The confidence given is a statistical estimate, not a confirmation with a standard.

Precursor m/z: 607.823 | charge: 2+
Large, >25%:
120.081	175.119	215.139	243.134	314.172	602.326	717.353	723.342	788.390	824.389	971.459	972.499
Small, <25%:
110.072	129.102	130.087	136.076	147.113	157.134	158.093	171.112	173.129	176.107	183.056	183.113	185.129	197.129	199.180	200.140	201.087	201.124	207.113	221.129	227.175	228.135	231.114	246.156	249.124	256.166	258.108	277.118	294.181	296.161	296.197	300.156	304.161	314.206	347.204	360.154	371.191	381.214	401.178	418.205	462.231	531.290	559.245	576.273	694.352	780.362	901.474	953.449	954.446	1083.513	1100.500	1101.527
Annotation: 157.134 is internal-AL-CO; 158.093 is y(1)-NH3; 175.119 is y(1); 185.129 is internal-AL; 200.140 is internal-LN-CO; 201.087 is internal-EA; 215.139 is a(2); 228.135 is internal-LN; 243.134 is b(2); 256.166 is internal-ALA; 258.108 is internal-ADA; 296.161 is b(3)-H2O; 300.156 is internal-LAD; 304.161 is y(2); 314.172 is b(3); 371.191 is internal-ALAD; 401.178 is y(3)-NH3; 418.205 is y(3); 531.290 is y(4); 602.326 is y(5); 717.353 is y(6); 788.390 is y(7); 901.474 is y(8)
Likeliest peptide: LEALADALNER
Posterior probability: 0.99
Modified residues: none | Formula: C51H87N15O19 | Calculated mass: 1213.6303 Da | Bond coverage: 9 of 10 | Order taken from the database: L1-E2

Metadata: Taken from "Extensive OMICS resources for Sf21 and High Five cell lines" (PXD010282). Species in the dataset: Spodoptera frugiperda and Trichoplusia ni. Experimental condition: strain: Sf21; material: cells; extract: tryptic peptides, high pH reversed-phase prefractionated; method: MaxQuant Andromeda peak list, HCD FTMS. Protease for the digest: trypsin. Note that fragments of known charge are reported as if singly charged.